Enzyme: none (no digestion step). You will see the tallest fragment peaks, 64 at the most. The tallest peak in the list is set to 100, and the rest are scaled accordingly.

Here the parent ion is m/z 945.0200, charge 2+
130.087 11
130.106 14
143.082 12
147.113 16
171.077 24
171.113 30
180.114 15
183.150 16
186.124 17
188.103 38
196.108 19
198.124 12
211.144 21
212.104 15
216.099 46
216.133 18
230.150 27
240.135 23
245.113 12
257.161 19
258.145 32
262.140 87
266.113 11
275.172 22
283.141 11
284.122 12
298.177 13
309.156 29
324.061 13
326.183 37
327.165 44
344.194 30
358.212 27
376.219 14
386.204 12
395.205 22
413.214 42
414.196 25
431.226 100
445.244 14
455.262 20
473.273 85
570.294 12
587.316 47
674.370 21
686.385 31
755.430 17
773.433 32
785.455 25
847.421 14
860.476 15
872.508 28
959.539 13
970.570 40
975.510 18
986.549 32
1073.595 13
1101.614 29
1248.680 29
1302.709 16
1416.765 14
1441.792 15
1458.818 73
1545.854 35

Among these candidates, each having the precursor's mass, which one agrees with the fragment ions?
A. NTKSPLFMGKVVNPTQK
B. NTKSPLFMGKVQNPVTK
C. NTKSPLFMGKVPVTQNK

Which one? A, NTKSPLFMGKVVNPTQK.

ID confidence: high
Fragment matches: y1-NH3 = 130.087, y1 = 147.113, internal PL-CO = 183.150, internal GK = 186.124, a2 = 188.103, internal KS-H2O = 198.124, internal PL = 211.144, internal NP = 212.104, b2 = 216.099, internal KS = 216.133, internal TK = 230.150, y2-H2O = 257.161, y2-NH3 = 258.145, y2 = 275.172, internal SPL = 298.177, b3-H2O = 326.183, b3-NH3 = 327.165, b3 = 344.194, y3-H2O = 358.212, y3 = 376.219, b4-H2O = 413.214, b4-NH3 = 414.196, b4 = 431.226, internal SPLF = 445.244, y4-H2O = 455.262, y4 = 473.273, y5-NH3 = 570.294, y5 = 587.316, internal PLFMGK = 674.370, y6 = 686.385, y14++ = 773.433, y7 = 785.455, y9 = 970.570, y10 = 1101.614, y11 = 1248.680, b13 = 1416.765, y13-NH3 = 1441.792, y13 = 1458.818, y14 = 1545.854